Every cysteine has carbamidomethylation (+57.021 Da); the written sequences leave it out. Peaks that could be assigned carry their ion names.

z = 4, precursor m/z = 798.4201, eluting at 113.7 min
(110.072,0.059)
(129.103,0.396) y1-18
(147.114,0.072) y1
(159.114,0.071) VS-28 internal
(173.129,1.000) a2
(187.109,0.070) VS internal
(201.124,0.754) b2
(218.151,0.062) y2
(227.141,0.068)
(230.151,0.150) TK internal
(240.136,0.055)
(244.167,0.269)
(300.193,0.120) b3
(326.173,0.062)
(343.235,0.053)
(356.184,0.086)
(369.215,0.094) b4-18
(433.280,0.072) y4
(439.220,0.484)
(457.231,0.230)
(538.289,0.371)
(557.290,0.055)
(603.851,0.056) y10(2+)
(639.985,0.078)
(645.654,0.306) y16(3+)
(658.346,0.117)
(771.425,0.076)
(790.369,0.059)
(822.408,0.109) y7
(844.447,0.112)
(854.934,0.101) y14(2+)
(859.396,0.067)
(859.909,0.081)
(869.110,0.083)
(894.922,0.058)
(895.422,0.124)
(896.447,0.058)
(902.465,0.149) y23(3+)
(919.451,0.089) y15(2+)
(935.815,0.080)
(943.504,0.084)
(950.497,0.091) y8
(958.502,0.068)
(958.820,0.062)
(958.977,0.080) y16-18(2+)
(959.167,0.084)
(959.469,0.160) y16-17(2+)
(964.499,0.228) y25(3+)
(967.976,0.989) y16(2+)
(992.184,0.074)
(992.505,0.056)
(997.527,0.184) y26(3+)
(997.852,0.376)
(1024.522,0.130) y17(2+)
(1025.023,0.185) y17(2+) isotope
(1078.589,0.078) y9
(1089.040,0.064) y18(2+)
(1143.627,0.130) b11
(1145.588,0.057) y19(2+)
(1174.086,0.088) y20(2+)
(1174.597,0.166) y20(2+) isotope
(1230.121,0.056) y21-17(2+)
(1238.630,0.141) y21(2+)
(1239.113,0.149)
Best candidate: SLVSVTKEGLELPEDEEEKKKMEESKAK
Match confidence: 99%
Modified residues: none
Theoretical neutral mass: 3189.6326 Da
Error: +5.8 ppm
Bond coverage: 18 of 27
Source protein: Heat shock protein HSP 90-beta (HSP90AB1, P08238)
Stretches of unproven order: S1-L2, S4-V5, T6-K7, D15-E18, M22-E24, S25-K26

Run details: The sample under study is from Homo sapiens. Experimental condition: material: cell line; strain: OVCA433. Peptides were produced with trypsin as the protease. Precursors were fragmented using HCD.